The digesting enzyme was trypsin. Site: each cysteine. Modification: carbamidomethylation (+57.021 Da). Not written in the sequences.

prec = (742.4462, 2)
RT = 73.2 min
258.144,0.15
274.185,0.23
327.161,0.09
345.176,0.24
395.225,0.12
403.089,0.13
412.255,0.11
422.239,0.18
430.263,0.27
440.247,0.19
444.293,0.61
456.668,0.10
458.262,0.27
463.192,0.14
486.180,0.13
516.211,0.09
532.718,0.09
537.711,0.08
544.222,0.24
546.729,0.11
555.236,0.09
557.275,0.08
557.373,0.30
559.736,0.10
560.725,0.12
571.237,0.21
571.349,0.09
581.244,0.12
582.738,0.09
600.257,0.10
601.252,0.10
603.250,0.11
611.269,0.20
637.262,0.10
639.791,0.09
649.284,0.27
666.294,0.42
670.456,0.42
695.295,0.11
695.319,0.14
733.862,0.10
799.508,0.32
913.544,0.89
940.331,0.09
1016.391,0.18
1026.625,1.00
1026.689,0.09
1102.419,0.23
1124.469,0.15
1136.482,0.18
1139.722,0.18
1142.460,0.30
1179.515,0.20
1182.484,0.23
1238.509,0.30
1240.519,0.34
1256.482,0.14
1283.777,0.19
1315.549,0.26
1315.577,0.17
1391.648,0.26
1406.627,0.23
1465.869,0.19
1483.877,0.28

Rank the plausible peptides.
ISGSILNELIGLVR
Confidence in the match: 0.99
Other candidates: n/a

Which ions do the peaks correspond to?
ion	m/z
b3	258.144
y2	274.185
b4-H2O	327.161
b4	345.176
a5	430.263
b5-H2O	440.247
y4	444.293
b5	458.262
y5	557.373
b6	571.349
y6	670.456
y7	799.508
y8	913.544
y9	1026.625
y10	1139.722
y12	1283.777
precursor	1483.877

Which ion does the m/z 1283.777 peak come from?
m/z 1283.777 = y12; the last 12 residues (GSILNELIGLVR), charge 1+.

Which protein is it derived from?
Cullin-associated NEDD8-dissociated protein 1 (CAND1, Q86VP6), residues 730 to 743.

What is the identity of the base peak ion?
m/z: 1026.625 | Ion: y9 | Description: the last 9 residues (LNELIGLVR), charge 1+

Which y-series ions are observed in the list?
y2, y4, y5, y6, y7, y8, y9, y10 and y12.